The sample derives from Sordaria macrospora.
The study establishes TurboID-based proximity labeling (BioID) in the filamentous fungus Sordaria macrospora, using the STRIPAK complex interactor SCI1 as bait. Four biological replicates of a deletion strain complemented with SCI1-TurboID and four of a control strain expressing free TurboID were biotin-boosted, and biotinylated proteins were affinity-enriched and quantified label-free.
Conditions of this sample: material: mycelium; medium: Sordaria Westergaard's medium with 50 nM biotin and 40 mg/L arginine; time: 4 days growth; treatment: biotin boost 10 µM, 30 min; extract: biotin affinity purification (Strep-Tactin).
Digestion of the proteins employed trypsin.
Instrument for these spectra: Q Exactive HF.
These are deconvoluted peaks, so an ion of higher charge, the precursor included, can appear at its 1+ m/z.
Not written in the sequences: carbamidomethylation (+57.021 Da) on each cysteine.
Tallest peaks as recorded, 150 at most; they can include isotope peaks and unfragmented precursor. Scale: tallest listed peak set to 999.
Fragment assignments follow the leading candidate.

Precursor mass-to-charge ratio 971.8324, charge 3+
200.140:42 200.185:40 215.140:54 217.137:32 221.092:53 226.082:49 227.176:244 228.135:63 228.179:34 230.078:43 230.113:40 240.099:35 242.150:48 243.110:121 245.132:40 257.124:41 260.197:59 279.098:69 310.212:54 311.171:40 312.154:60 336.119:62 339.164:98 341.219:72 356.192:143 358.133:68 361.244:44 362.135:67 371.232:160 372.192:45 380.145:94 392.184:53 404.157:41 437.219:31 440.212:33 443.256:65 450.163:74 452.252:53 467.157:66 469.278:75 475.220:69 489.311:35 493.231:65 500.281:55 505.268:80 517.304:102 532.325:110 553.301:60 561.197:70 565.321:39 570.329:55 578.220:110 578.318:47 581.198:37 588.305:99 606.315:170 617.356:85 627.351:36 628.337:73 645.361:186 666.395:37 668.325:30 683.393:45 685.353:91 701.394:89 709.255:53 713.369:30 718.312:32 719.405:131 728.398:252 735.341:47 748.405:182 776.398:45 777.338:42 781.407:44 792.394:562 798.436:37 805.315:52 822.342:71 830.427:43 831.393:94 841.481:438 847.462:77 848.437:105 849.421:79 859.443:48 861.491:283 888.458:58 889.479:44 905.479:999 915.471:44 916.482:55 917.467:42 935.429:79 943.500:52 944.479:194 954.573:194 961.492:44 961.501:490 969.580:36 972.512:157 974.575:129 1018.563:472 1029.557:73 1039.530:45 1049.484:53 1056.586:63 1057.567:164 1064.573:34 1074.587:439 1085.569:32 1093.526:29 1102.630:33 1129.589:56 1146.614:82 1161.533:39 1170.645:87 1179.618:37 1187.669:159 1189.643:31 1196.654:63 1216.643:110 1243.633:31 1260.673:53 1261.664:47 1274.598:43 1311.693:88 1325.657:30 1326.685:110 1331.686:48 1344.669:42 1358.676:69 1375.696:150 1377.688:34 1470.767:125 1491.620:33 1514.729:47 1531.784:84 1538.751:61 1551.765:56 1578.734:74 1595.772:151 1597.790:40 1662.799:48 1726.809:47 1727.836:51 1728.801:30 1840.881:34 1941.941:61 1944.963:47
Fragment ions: int. NI-CO (200.140), int. TL (215.140), int. LM-CO (217.137), int. GY (221.092), b(2) (227.176), int. NI (228.135), b(2) iso1 (228.179), int. DN (230.078), int. LQ (242.150), int. QN (243.110), int. LM (245.132), int. QQ (257.124), y(2) (260.197), int. YD (279.098), int. GYD (336.119), int. NIL (341.219), int. LQN (356.192), int. YDT-H2O (362.135), y(3)-H2O (371.232), int. YDT (380.145), int. LYD (392.184), int. GYDN (450.163), int. MGYD (467.157), int. LQNI (469.278), int. LYDT (493.231), y(4)-NH3 (500.281), b(4) (505.268), y(4) (517.304), a(5) (578.318), b(5)-H2O (588.305), b(5) (606.315), y(5)-H2O (627.351), y(5)-NH3 (628.337), y(5) (645.361), b(6)-H2O (701.394), b(6) (719.405), y(6)-CH4SO (728.398), y(6) (792.394), b(7)-NH3 (830.427), y(7)-CH4SO (841.481), b(7) (847.462), y(7)-NH3 (888.458), y(7) (905.479), b(8)-H2O (943.500), b(8)-NH3 (944.479), b(8) (961.501), y(8) (1018.563), b(9)-H2O (1056.586), b(9)-NH3 (1057.567), b(9) (1074.587), y(9)-NH3 (1129.589), y(9) (1146.614), b(10)-NH3 (1170.645), b(10) (1187.669), y(10)-NH3 (1243.633), y(10) (1260.673), y(11)-CH4SO (1311.693), y(11)-NH3 (1358.676), y(11) (1375.696), y(13)-CH4SO (1531.784), y(12) (1538.751), y(13)-NH3 (1578.734), y(13) (1595.772), y(14) (1726.809)
First choice: LLYDTLQNILMGYDNQIIM[+15.9949]QQT[+27.9949]LK (strong)
Modified residues: oxidation on M19 and formylation on T22
Molecular formula: C129H209N31O41S2
Calculated monoisotopic mass: 2912.4664 Da
Mass error: +3.1 ppm
Bond coverage: 19 of 23
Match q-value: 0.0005
Source protein: Biotin carboxylase (SMACR_09567, A0A8S8ZG96)
Position in protein: 796-819
Residues whose order the peaks leave open: Y3-D4, Q21-T22, L23-K24